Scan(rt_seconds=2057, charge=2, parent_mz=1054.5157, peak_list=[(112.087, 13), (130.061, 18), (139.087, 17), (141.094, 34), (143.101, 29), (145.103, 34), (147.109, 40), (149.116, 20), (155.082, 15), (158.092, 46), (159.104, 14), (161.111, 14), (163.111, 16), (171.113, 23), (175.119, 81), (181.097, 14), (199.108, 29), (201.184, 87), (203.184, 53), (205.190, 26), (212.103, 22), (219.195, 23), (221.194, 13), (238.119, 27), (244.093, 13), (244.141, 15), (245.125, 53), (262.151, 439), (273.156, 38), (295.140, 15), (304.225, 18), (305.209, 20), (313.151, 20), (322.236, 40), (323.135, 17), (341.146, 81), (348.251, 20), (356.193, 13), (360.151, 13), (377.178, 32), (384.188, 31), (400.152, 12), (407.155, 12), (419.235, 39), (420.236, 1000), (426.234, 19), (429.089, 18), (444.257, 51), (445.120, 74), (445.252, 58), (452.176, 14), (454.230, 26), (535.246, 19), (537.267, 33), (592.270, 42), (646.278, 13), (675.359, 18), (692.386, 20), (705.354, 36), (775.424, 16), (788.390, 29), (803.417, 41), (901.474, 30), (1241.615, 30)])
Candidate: [iTRAQ8plex]-DPTGQPGGELM[Oxidation]LGGTDSR [99%]
Modifications: an iTRAQ 8-plex tag on the N-terminus and oxidation on M11
Formula: C79[13C]7H142N25[15N]O33S
Calculated monoisotopic mass: 2107.0159 Da
Intensity explained: 69%
Bond coverage: 9 of 17
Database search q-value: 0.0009
Protein: Cathepsin D (Ctsd, P24268)
Order not shown by the fragments: P2-G4, P6-M11, G14-T15
Identified fragments: 112.087 (imm R-NH3) | 155.082 (internal PG) | 158.092 (y1-NH3) | 171.113 (internal LG) | 175.119 (y1) | 181.097 (internal PT-H2O) | 199.108 (internal PT) | 212.103 (internal PGG) | 244.093 (internal GGE) | 244.141 (y2-H2O) | 245.125 (y2-NH3) | 262.151 (y2) | 305.209 (intact tag) | 341.146 (internal PGGE) | 360.151 (y3-NH3) | 377.178 (y3) | 384.188 (internal PTGQ) | 420.236 (b1) | 454.230 (internal PGGEL) | 535.246 (y5) | 592.270 (y6) | 675.359 (b4) | 705.354 (y7) | 775.424 (a5) | 788.390 (y8-CH4SO) | 803.417 (b5) | 901.474 (y9-CH4SO) | 1241.615 (y13-CH4SO)

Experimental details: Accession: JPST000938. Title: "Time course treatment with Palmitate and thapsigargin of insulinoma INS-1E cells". Organism(s): Rattus rattus. Sample details: material: INS-1E insulinoma cells; strain: INS-1E. The digesting enzyme was trypsin. Fragmentation was carried out by HCD, with LTQ Orbitrap Velos as the instrument.